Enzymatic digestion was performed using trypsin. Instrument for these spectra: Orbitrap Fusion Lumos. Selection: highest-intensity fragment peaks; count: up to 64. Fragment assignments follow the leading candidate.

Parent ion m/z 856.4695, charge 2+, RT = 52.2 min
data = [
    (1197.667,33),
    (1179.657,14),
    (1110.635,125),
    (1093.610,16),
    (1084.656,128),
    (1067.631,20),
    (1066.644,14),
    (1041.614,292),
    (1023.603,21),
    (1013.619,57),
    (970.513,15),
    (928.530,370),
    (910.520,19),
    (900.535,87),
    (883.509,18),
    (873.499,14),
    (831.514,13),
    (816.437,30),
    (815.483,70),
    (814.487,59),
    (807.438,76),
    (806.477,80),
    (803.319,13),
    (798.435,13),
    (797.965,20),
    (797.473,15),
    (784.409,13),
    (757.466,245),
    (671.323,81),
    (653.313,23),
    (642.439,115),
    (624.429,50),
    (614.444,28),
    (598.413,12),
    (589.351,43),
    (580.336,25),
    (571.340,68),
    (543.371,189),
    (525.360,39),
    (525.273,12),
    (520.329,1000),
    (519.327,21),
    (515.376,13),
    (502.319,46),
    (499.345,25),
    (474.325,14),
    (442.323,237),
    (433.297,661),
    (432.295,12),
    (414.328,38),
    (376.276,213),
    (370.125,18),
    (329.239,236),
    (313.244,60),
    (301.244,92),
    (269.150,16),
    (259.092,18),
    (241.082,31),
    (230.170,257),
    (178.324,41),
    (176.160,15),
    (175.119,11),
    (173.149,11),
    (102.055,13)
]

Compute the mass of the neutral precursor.
Result 1710.924 Da; calc: (m/z − 1.00728) × 2.

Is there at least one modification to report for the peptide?
Yes, report a TMT 6/10/11-plex tag on the N-terminus, trioxidation on C9 and a TMT 6/10/11-plex tag on K12.

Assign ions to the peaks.
230.170: whole tag
301.244: a1
329.239: b1
376.276: y1
414.328: a2
433.297: y2
442.323: b2
502.319: y3-H2O
515.376: a3
520.329: y3
525.360: b3-H2O
543.371: b3
614.444: a4
624.429: b4-H2O
642.439: b4
653.313: y4-H2O
671.323: y4
757.466: b5
784.409: y5
814.487: b6
900.535: a7
910.520: b7-H2O
928.530: b7
1013.619: a8
1023.603: b8-H2O
1041.614: b8

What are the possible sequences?
  (tmt)-VITVDGNIC(triox)SGK(tmt)	90%

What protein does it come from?
NADH dehydrogenase [ubiquinone] 1 alpha subcomplex subunit 10, mitochondrial (Ndufa10, Q99LC3), residues 59 to 70.

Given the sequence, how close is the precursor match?
Theoretical m/z 856.4687; mass error +1.0 ppm.